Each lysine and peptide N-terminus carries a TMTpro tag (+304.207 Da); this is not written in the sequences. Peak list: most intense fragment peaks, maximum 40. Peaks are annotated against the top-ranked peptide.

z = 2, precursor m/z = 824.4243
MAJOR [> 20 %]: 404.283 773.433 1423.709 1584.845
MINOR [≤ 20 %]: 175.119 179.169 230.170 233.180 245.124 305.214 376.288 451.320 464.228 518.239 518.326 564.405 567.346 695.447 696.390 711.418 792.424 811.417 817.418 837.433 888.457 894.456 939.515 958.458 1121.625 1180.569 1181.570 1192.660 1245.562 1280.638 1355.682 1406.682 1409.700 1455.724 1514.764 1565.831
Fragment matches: 175.119 = y1, 464.228 = y4, 837.433 = y7, 404.283 = b1, 567.346 = b2, 696.390 = b3, 811.417 = b4, 958.458 = b5, 245.124 = y2-NH3, 773.433 = y7-CH4SO, 888.457 = y8-CH4SO, 1180.569 = y10-CH4SO, 894.456 = b5-CH4SO, 1455.724 = b10-H2O, 376.288 = a1, 792.424 = precursor-CH4SO(2+), 305.214 = whole tag
Potential peptides:
1) VYEDM[Oxidation]ILAMSR	99%
PTMs: oxidation on M5
Elemental formula: C65[13C]7H119N15[15N]2O22S2
Theoretical neutral mass: 1646.8333 Da
Matched intensity: 36%
Backbone bonds with an ion: 7 of 10
Protein match: Myomesin 2 (Myom2, Q14BI5)
Position in protein: 1219-1229
Taxon: Mus musculus
Residues whose order the peaks leave open: A8-S10

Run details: The sample under study is from Mus musculus. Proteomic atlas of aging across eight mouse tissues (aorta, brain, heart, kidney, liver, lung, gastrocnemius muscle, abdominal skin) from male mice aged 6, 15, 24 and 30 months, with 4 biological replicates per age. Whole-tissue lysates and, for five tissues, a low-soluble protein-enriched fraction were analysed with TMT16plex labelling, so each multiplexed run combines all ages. Sample details: strain: C57BL/6J; genotype: wild type; mixed in run: ages 6, 15, 24 and 30 months. The peptides come from proteins digested with trypsin. Measurements were performed with Orbitrap Fusion Lumos as the instrument.